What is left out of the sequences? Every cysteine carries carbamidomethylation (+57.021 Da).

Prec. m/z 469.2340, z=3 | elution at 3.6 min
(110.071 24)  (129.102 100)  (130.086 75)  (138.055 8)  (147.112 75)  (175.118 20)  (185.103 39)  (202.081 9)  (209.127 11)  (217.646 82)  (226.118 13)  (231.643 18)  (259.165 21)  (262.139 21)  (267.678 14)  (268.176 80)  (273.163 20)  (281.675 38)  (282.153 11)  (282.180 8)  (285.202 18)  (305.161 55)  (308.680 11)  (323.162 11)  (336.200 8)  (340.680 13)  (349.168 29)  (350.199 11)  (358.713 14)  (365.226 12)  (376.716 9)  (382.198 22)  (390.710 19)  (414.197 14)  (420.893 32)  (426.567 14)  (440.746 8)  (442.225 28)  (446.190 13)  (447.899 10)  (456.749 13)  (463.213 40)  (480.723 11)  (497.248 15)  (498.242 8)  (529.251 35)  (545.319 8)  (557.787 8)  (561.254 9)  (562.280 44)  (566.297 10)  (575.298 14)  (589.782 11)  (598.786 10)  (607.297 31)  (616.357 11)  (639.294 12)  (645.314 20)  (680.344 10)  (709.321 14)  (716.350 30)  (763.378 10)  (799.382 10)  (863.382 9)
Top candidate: KRPPM(ox)AM(ox)VNSDK
Estimated confidence: 0.99
Elemental formula: C57H100N18O19S2
Error: -3.7 ppm
Intensity explained: 54%
Bonds covered: 8 of 11
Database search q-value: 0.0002
Measured neutral mass: 1404.680 Da
Order taken from the database: P3-A6
Peaks accounted for: 147.112 = y_1, 262.139 = y_2, 349.168 = y_3, 463.213 = y_4, 562.280 = y_5, 709.321 = y_6, 561.254 = y_10^2, 639.294 = y_11^2, 285.202 = b_2, 129.102 = y_1-H2O, 130.086 = y_1-NH3, 446.190 = y_4-NH3, 645.314 = y_6-CH4SO, 716.350 = y_7-CH4SO, 529.251 = y_10-CH4SO^2, 607.297 = y_11-CH4SO^2, 268.176 = b_2-NH3, 365.226 = b_3-NH3, 231.643 = b_4-NH3^2, 305.161 = b_5-NH3^2, 340.680 = b_6-NH3^2, 414.197 = b_7-NH3^2, 447.899 = precursor-CH4SO^3

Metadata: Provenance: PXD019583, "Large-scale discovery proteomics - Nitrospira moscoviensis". Species: Nitrospira moscoviensis. The sample: run type: fraction series; strain: M-1; genome: NZ_CP011801.1; material: cells; medium: NOB mineral salts medium with nitrite; setting: membrane bioreactor, steady state; extract: soluble protein fraction, high pH reversed-phase fractionated; fraction: high pH fraction 3. The digesting enzyme was trypsin. Instrument of acquisition: Q Exactive.